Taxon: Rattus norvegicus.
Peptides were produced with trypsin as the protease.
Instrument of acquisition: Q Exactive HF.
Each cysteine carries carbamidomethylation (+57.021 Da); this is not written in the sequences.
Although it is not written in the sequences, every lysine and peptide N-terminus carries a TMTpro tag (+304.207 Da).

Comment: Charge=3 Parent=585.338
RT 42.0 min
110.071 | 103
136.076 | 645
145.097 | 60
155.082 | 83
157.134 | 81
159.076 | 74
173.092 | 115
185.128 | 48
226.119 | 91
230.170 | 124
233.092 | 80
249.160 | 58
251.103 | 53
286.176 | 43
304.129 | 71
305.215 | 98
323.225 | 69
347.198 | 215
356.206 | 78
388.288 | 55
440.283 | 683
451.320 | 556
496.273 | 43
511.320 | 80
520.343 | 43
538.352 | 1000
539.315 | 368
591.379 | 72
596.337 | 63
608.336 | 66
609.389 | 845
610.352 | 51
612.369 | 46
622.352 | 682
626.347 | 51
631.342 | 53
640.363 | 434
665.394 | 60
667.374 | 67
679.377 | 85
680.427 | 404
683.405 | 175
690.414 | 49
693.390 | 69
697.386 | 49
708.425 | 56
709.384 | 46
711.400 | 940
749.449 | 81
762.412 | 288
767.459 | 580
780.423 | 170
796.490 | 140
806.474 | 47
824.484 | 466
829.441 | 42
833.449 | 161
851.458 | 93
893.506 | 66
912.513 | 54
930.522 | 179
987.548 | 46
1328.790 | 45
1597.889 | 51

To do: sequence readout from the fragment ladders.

The precursor at m/z 585.338, charge 3+, has a neutral mass of 1752.992 Da.

y ions in order from the C-terminus, measured from water plus a proton (19.018):
y1 451.320: +432.302 = K(+304.21)
y2 538.352: +87.032 = S
y3 609.389: +71.037 = A
y4 680.427: +71.038 = A
y5 767.459: +87.032 = S
y6 930.522: +163.063 = Y
Gap between the last y ion and the whole peptide (MH+): 823.48 = an unassigned stretch

In the b series, reading runs from the N-terminus and begins at a proton (1.007):
b2 539.315: +538.308 = a gap that could be A + Y, or F + S, or H + P, after taking off the terminal +304.21
b3 640.363: +101.048 = T
b4 711.400: +71.037 = A
b5 824.484: +113.084 = L/I
b6 987.548: +163.064 = Y

Together the steps give <538.308>TALYSAASK, with each open stretch written as its mass. I and L are not distinguished.

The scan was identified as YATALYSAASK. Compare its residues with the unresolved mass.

538.308 = (+304.21)-YA (calculated 538.308)
The whole peptide comes to 1752.991 Da, against 1752.992 measured.

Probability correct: 0.99
Interpreted peaks: 451.320 y1, 538.352 y2, 609.389 y3, 680.427 y4, 767.459 y5, 930.522 y6, 539.315 b2, 640.363 b3, 711.400 b4, 824.484 b5, 987.548 b6, 520.343 y2-H2O, 591.379 y3-H2O, 749.449 y5-H2O, 912.513 y6-H2O, 622.352 b3-H2O, 693.390 b4-H2O, 806.474 b5-H2O, 440.283 a1, 511.320 a2, 612.369 a3, 683.405 a4, 796.490 a5, 145.097 internal AT-CO, 155.082 internal AT-H2O, 157.134 internal AL-CO, 159.076 internal SA, 173.092 internal AT, 185.128 internal AL, 233.092 internal YS-H2O, 251.103 internal YS, 286.176 internal TAL, 136.076 Imm-Y, 305.215 cleaved tag